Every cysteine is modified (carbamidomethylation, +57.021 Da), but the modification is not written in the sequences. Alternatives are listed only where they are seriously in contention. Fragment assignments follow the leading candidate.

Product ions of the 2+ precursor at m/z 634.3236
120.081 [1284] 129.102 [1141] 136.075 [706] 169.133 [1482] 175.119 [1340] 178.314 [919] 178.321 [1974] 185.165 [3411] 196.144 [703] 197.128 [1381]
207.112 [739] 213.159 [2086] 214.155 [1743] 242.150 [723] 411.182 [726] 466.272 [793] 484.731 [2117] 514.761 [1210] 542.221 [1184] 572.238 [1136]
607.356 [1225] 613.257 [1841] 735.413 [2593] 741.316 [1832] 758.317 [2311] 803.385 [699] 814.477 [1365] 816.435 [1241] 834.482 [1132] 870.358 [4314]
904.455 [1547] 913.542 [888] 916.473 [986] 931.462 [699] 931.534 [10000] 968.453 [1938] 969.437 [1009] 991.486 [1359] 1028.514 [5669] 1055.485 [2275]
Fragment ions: 572.238 -> y4; 758.317 -> y5; 968.453 -> y7; 484.731 -> y7^2+; 1055.485 -> y8; 213.159 -> b2; 129.102 -> y1-H2O; 904.455 -> y7-CH4SO; 991.486 -> y8-CH4SO; 185.165 -> a2; 136.075 -> imm. Y
Peptide call: VLSPLWDM(ox)YK (0.90)
Matched intensity: 28%
Backbone bonds with an ion: 4 of 9
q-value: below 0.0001
Residues whose order the peaks leave open: V1-L2, P4-L5, D7-K10

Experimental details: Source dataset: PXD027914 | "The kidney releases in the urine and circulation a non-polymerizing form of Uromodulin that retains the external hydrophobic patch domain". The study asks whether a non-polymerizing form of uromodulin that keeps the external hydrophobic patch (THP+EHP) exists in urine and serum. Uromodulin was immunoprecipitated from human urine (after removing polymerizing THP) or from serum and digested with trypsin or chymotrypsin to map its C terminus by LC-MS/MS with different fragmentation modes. Sample details: organism: Homo sapiens; method: Orbitrap Fusion Lumos, trypsin digest, EThcD. Cleavage enzyme: trypsin. Precursor fragmentation: HCD.